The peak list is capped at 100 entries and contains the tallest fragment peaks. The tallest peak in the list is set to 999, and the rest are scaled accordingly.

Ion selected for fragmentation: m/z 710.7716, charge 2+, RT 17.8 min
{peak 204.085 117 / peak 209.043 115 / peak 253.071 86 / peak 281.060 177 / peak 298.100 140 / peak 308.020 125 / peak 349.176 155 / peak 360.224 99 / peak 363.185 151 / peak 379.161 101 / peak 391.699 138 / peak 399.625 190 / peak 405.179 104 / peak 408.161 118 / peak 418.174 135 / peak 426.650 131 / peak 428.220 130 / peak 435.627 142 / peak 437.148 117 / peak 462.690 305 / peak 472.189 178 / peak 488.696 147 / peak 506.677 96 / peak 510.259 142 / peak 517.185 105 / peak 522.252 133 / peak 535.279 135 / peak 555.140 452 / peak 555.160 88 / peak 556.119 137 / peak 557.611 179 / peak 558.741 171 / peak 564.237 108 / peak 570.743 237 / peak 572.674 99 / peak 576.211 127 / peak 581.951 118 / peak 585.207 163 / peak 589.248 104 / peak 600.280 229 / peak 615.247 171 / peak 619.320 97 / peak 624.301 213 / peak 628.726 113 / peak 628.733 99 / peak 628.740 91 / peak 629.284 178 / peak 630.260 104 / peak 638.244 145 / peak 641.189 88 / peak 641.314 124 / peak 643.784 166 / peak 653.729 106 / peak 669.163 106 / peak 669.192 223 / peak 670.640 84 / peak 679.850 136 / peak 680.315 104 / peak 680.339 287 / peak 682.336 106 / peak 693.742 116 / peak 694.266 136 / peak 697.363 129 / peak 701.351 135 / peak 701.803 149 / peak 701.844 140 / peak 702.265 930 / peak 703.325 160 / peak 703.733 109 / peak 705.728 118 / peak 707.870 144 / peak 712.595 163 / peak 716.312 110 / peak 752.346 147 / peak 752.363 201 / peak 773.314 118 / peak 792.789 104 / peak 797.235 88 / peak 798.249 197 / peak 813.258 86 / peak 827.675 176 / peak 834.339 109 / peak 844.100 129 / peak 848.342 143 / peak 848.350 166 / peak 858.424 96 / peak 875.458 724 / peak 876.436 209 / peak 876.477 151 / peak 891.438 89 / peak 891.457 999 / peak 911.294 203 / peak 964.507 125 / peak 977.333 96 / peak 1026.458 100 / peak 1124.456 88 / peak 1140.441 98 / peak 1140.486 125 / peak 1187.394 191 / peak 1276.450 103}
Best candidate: C[Carbamidomethyl]HN[Ammonia-loss]C[Carbamidomethyl]NQNFESK
P(correct): 35%
Other possibilities: C[Carbamidomethyl]HNC[Carbamidomethyl]N[Ammonia-loss]QNFESK, 25%; none of these, 40%
What each peak is under the best match:
ion	m/z
b2	298.100
y3	363.185
y4	510.259
b4	555.140
b9-H2O++	585.207
y5	624.301
b10-H2O++	628.726
b5	669.192
precursor-NH3++	702.265
y6	752.363
b6	797.235
b7	911.294
b9	1187.394

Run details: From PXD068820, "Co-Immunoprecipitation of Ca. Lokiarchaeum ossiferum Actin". organism=Candidatus Lokiarchaeum ossiferum. Sample conditions: material: formaldehyde-crosslinked cell lysate; treatment: IgG beads (control); extract: immunoprecipitation, on-bead digest. Digestion: trypsin. The spectra were recorded on timsTOF HT.